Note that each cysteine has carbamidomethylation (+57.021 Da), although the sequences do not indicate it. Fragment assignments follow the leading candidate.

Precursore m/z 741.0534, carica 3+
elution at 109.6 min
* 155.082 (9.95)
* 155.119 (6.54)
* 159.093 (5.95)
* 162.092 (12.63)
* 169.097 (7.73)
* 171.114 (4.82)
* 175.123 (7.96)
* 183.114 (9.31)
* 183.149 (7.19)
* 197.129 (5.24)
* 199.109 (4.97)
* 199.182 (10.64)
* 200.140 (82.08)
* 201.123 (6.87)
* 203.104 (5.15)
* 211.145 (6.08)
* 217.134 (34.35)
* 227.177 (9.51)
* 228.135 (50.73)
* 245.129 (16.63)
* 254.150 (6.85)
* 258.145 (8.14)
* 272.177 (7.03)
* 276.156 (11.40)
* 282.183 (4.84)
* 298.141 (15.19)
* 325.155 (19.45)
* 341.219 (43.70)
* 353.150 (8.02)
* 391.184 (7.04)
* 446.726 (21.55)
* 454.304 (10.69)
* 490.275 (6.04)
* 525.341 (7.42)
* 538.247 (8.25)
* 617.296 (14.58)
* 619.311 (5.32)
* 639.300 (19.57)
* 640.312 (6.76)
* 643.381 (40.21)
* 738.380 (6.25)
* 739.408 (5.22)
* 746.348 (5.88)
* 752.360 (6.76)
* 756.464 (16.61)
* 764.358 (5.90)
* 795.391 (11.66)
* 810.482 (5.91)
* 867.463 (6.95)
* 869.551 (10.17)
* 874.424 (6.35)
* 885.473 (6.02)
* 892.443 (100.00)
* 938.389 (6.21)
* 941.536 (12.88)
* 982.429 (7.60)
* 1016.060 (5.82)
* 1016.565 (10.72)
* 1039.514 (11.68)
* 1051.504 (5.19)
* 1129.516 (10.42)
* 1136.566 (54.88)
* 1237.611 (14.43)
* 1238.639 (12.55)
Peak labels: y(2) 276.16 | y(3) 391.18 | y(4) 538.25 | y(5) 639.30 | y(7) 795.39 | y(8) 892.44 | y(8)²⁺ 446.73 | y(9) 1039.51 | y(10) 1136.57 | y(11) 1237.61 | y(11)²⁺ 619.31 | b(2) 228.14 | b(3) 341.22 | b(4) 454.30 | b(5) 525.34 | b(9) 885.47 | y(2)-H2O 258.15 | b(8)-NH3 739.41 | b(9)-H2O 867.46 | a(2) 200.14 | internal PG 155.08 | internal TP-CO 171.11 | internal VT-H2O 183.11 | internal TP 199.11 | internal IL-CO 199.18 | internal VT 201.12 | internal PF-CO 217.13 | internal IL 227.18 | internal PF 245.13 | internal PGV 254.15 | internal PGVTFD 617.30
ID: NILIASGSEVTPFPGVTFDEK, 0.99
Mass error: +3.1 ppm
Explained intensity: 67%
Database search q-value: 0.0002
Order not shown by the fragments: N1-I2, S6-E9, G15-V16, E20-K21

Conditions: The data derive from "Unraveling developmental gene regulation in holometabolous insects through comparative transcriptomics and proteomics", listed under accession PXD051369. The sample was prepared from Bombyx mori. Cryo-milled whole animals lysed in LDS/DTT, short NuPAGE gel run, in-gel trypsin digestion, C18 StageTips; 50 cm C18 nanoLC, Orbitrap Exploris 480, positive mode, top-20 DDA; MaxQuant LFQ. Conditions of this sample: material: whole animal; time: pupa, day 3 post-pupation; stage: pupa. Protein digestion was performed with trypsin. Measured on Orbitrap Exploris 480 (HCD).